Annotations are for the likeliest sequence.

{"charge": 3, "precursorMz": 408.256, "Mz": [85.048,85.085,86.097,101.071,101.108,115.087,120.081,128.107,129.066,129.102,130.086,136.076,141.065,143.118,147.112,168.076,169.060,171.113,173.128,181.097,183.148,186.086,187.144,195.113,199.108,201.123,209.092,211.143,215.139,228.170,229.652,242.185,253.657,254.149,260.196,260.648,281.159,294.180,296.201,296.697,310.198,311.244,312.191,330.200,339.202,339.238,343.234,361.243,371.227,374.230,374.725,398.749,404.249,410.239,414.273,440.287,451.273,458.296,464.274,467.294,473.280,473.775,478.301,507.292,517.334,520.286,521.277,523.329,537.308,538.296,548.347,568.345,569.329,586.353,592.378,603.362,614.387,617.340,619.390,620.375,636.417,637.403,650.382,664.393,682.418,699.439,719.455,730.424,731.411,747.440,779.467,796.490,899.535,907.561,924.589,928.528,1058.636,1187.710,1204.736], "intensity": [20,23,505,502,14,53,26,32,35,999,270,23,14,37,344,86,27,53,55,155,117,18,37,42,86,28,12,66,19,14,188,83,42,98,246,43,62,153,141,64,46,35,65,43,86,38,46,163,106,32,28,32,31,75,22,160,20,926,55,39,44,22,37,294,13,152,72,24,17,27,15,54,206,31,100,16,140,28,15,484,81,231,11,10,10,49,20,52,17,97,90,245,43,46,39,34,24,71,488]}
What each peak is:
  147.112 y_1
  260.196 y_2
  361.243 y_3
  458.296 y_4
  229.652 y_4^2
  586.353 y_5
  699.439 y_6
  796.490 y_7
  398.749 y_7^2
  924.589 y_8
  186.086 b_2
  637.403 b_6
  129.102 y_1-H2O
  130.086 y_1-NH3
  242.185 y_2-H2O
  343.234 y_3-H2O
  440.287 y_4-H2O
  568.345 y_5-H2O
  569.329 y_5-NH3
  682.418 y_6-NH3
  779.467 y_7-NH3
  907.561 y_8-NH3
  168.076 b_2-H2O
  169.060 b_2-NH3
  281.159 b_3-H2O
  410.239 b_4-NH3
  507.292 b_5-NH3
  253.657 b_5-H2O^2
  254.149 b_5-NH3^2
  619.390 b_6-H2O
  620.375 b_6-NH3
  310.198 b_6-H2O^2
  374.230 b_7-H2O^2
  473.280 b_9-H2O^2
  473.775 b_9-NH3^2
  1058.636 b_10-H2O
  101.071 a_1
  143.118 int. GI-CO
  171.113 int. GI
  181.097 int. PT-H2O
  183.148 int. PL-CO
  187.144 int. TL-CO
  199.108 int. PT
  211.143 int. PL
  215.139 int. TL
  294.180 int. PTL-H2O
  312.191 int. PTL
  339.202 int. PLQ
  339.238 int. IKP
  467.294 int. KPLQ
  650.382 int. PLQPTL
  86.097 imm L/I
  101.108 imm K
Best hit: QGIKPLQPTLK
Certainty: 99%
Theoretical neutral mass: 1221.7445 Da
Intensity explained: 76%
Protein: Endothelin-converting enzyme/putative endopeptidase (SAMN05444388_108136, A0A1M5RHI3)
Observed mass: 1221.746 Da
Residues the ladder does not order: Q1-G2

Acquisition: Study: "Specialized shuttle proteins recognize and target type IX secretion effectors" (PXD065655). Sample organism: Flavobacterium johnsoniae. The sample: strain: CJ1827 (streptomycin-resistant derivative of ATCC 17061); material: cell lysate; medium: Casitone Yeast Extract (CYE); extract: anti-GFP co-immunoprecipitation after DSSO cross-linking. enzyme=trypsin. Instrument used: Q Exactive Plus. Charge deconvolution was applied to those fragments whose charge was readable.